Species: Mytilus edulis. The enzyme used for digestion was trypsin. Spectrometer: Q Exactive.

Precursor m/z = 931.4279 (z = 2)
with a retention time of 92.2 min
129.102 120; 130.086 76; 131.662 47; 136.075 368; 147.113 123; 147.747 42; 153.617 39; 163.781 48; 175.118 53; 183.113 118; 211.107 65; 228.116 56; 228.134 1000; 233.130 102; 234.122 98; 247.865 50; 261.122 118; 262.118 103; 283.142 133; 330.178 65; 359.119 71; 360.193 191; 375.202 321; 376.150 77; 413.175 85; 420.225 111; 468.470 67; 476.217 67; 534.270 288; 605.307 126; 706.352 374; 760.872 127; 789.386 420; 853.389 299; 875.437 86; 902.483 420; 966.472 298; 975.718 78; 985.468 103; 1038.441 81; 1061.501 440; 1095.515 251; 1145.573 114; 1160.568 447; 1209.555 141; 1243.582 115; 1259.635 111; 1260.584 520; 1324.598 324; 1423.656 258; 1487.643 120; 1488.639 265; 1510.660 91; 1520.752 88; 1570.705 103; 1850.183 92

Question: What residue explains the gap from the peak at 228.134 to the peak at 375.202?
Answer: Gap 147.068: phenylalanine (F), residue mass 147.068.

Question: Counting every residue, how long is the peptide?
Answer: Peptide length = 15 residues.

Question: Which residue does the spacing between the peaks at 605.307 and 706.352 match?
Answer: The spacing comes out at 101.045. That corresponds to threonine (T), residue mass 101.048.

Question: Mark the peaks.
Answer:
* 147.113 = y1
* 420.225 = y3
* 534.270 = y4
* 605.307 = y5
* 706.352 = y6
* 853.389 = y7
* 966.472 = y8
* 1095.515 = y9
* 1209.555 = y10
* 1487.643 = y12
* 228.134 = b2
* 375.202 = b3
* 129.102 = y1-H2O
* 130.086 = y1-NH3
* 789.386 = y7-CH4SO
* 1260.584 = y11-CH4SO
* 1423.656 = y12-CH4SO
* 211.107 = b2-NH3
* 234.122 = int(NF-CO)
* 262.118 = int(NF)
* 359.119 = int(DNE)
* 136.075 = Y immonium

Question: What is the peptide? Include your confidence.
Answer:
  INFYDNELM[+15.9949]TANC[+57.0215]IK	near certain, 99%

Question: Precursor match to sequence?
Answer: Theoretical m/z = 931.4266, thus error = +1.4 ppm.

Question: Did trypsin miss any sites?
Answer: No, none.

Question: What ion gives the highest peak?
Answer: That's b2 at m/z 228.134, in other words the first 2 residues (IN), charge 1+.